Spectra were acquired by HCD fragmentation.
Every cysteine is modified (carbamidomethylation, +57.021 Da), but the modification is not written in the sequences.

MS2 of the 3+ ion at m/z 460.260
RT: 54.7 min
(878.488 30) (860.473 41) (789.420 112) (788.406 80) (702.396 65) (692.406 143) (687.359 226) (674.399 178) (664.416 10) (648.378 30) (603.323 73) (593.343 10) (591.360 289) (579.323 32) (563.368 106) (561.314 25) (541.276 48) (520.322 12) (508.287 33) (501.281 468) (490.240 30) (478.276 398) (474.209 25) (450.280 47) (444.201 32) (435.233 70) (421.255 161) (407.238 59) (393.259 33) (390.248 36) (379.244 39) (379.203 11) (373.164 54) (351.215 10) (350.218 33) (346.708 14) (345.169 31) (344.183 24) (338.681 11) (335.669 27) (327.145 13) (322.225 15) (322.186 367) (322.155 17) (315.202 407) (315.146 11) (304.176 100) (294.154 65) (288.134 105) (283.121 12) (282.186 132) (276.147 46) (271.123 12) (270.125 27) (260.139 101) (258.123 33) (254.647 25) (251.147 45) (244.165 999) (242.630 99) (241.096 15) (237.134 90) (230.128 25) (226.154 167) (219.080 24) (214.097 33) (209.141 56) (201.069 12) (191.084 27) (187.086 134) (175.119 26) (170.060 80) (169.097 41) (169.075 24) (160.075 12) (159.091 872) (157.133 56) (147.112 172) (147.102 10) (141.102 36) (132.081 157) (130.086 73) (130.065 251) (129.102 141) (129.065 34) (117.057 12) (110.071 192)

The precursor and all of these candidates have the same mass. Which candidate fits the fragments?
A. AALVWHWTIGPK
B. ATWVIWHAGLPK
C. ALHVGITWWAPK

C fits best. In terms of matched b and y ions, the counts are 2 for A, 2 for B and 15 for C.

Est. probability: 0.99
Explained peaks:
| m/z | ion |
|---|---|
| 244.17 | y(2) |
| 159.09 | Imm-W |
| 501.28 | y(4) |
| 315.20 | y(3) |
| 478.28 | b(5) |
| 322.19 | b(3) |
| 591.36 | b(6) |
| 687.36 | y(5) |
| 110.07 | Imm-H |
| 674.40 | b(7)-H2O |
| 147.11 | y(1) |
| 226.15 | y(2)-H2O |
| 421.26 | b(4) |
| 692.41 | b(7) |
| 129.10 | y(1)-H2O |
| 563.37 | a(6) |
| 288.13 | internal-TW |
| 260.14 | internal-TW-CO |
| 304.18 | b(3)-H2O |
| 242.63 | y(4)-NH3(2+) |
| 237.13 | internal-HV |
| 788.41 | y(6) |
| 130.09 | y(1)-NH3 |
| 294.15 | internal-HVG |
| 407.24 | internal-LHVG |
| 157.13 | a(2) |
| 373.16 | internal-WW |
| 450.28 | a(5) |
| 251.15 | y(4)(2+) |
| 169.10 | internal-AP |
| 860.47 | b(8)-H2O |
| 141.10 | internal-AP-CO |
| 350.22 | internal-LHV |
| 393.26 | a(4) |
| 258.12 | internal-WA |
| 444.20 | internal-WWA |
| 345.17 | internal-WW-CO |
| 878.49 | b(8) |
| 335.67 | y(5)-NH3(2+) |
| 270.13 | internal-TW-H2O |
| 230.13 | internal-WA-CO |
| 474.21 | internal-TWW |
| 344.18 | y(5)(2+) |
| 346.71 | b(7)(2+) |
| 664.42 | a(7) |